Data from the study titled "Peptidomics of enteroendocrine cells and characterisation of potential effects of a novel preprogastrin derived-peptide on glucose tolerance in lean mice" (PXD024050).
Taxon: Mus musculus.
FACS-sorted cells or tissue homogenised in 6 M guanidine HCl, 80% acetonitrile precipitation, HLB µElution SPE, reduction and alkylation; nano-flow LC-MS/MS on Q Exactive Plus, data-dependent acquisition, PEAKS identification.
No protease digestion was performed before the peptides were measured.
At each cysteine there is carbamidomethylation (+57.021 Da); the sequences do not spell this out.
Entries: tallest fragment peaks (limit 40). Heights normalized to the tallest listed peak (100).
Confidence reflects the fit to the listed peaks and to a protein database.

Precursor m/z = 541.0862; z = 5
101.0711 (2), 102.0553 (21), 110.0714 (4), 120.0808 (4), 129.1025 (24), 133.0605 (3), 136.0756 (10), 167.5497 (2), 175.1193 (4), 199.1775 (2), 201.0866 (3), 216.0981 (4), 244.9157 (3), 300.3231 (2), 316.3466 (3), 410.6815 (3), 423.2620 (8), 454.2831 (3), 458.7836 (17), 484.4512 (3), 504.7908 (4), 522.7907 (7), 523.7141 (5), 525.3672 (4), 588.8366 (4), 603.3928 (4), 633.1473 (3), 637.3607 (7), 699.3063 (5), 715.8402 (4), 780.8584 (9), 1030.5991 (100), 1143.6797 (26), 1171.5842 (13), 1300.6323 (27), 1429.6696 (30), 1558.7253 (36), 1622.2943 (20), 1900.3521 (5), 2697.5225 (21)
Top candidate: IKEVTERAEDEEEINAELTAKKR
Certainty: good
Runners-up: none close
Mods: none
Precursor error: +0.6 ppm
Explained intensity: 63%
Bond coverage: 9 of 22
Matched peaks:
101.0711 2 n/a
102.0553 21 imm E
110.0714 4 n/a
120.0808 4 n/a
129.1025 24 n/a
133.0605 3 n/a
136.0756 10 n/a
167.5497 2 n/a
175.1193 4 y(1)
199.1775 2 n/a
201.0866 3 AE internal
216.0981 4 n/a
244.9157 3 n/a
300.3231 2 n/a
316.3466 3 n/a
410.6815 3 n/a
423.2620 8 y(7)^2
454.2831 3 n/a
458.7836 17 y(8)^2
484.4512 3 n/a
504.7908 4 n/a
522.7907 7 n/a
523.7141 5 n/a
525.3672 4 n/a
588.8366 4 n/a
603.3928 4 y(5)
633.1473 3 n/a
637.3607 7 n/a
699.3063 5 n/a
715.8402 4 n/a
780.8584 9 n/a
1030.5991 100 y(9)
1143.6797 26 y(10)
1171.5842 13 b(10)
1300.6323 27 b(11)
1429.6696 30 b(12)
1558.7253 36 b(13)
1622.2943 20 n/a
1900.3521 5 n/a
2697.5225 21 n/a